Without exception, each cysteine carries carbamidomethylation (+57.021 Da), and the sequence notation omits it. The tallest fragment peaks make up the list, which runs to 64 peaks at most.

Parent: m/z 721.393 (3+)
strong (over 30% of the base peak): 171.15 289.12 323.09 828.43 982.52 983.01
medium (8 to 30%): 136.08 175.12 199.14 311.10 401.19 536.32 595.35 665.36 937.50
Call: VVPIRLDLNDAQYETLFR, very likely
Calculated monoisotopic mass: 2161.1532 Da
Source protein: Gamma-glutamyl hydrolase (Ggh, Q62867)
Residues: 70-87
Taxon: Rattus norvegicus
Neutral mass: 2161.157 Da
Assigned peaks: 136.08 -> Y immonium, 171.15 -> a2+, 175.12 -> y1+, 199.14 -> b2+, 536.32 -> y4+, 595.35 -> internal PIRLD, 665.36 -> y5+, 828.43 -> y6+, 982.52 -> y16++, 983.01 -> y16++ isotope

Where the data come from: The sample is from Rattus norvegicus. Sample conditions: method: nanoLC-MS/MS, data-dependent acquisition, label-free. The protease here was trypsin.